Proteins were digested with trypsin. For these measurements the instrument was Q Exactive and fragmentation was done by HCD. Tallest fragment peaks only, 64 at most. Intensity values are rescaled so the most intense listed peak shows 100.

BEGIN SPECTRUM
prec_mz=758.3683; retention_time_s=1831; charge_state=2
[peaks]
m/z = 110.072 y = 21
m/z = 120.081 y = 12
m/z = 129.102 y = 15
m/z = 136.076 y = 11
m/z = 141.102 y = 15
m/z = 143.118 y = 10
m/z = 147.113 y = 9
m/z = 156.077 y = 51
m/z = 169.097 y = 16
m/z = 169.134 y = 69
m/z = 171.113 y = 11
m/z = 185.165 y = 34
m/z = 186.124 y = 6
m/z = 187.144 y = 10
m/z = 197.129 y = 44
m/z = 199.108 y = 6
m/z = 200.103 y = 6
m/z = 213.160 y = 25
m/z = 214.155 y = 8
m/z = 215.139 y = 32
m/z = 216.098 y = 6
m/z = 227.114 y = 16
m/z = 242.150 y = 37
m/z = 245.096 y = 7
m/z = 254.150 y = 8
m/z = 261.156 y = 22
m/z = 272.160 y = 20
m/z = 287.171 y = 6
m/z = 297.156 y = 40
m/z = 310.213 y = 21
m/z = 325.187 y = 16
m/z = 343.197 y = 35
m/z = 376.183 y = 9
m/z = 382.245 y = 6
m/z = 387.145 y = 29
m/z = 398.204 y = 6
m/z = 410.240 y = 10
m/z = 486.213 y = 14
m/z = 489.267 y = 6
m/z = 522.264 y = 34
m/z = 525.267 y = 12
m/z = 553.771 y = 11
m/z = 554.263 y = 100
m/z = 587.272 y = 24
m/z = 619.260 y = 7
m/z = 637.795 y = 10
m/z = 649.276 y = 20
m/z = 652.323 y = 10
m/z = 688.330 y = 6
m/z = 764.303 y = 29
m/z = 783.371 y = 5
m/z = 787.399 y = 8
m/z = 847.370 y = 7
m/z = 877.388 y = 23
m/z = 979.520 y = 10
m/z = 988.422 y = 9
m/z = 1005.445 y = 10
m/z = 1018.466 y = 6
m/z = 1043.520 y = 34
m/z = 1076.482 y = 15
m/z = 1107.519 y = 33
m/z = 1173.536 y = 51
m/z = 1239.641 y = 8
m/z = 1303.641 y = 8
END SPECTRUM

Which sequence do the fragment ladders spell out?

Precursor record: m/z 758.3683 | charge 2+ | neutral mass 1514.722 Da.

Series: y; read from: C-terminus; start: water plus a proton (19.018):
y1 156.077: +137.059 = H
y2 227.114: +71.037 = A
y3 387.145: +160.031 = C(+57.02)
y4 486.213: +99.068 = V
y5 649.276: +163.063 = Y
y6 764.303: +115.027 = D
y7 877.388: +113.085 = L/I
y8 1005.445: +128.057 = Q
y9 1076.482: +71.037 = A
y10 1173.536: +97.054 = P
Spacing between the final y ion and MH+: 342.19 = possibly R + W

The b-ion series, read from the N-terminus, with a start of 1.007 (one proton):
b? 242.150: +241.143 = possibly L/I + Q
b? 343.197: +101.047 = T

These steps get as far as [241.143]TPAQLDYVC[Carbamidomethyl]AH, leaving the gaps open. Mass does not tell L from I, so L stands for either.

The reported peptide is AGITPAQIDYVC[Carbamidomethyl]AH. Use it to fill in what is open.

Gap 241.143 -> AGI (241.143)
Its calculated mass is 1514.719 Da, and the precursor gives 1514.722.

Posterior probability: 0.99
Assigned peaks: 156.077 = y1 | 227.114 = y2 | 387.145 = y3 | 486.213 = y4 | 649.276 = y5 | 764.303 = y6 | 877.388 = y7 | 1005.445 = y8 | 1076.482 = y9 | 1173.536 = y10 | 587.272 = y10++ | 637.795 = y11++ | 242.150 = b3 | 343.197 = b4 | 988.422 = y8-NH3 | 325.187 = b4-H2O | 214.155 = a3 | 254.150 = internal GIT-H2O | 272.160 = internal GIT | 297.156 = internal PAQ | 398.204 = internal TPAQ | 410.240 = internal PAQI | 525.267 = internal PAQID | 688.330 = internal PAQIDY | 110.072 = imm(H) | 136.076 = imm(Y)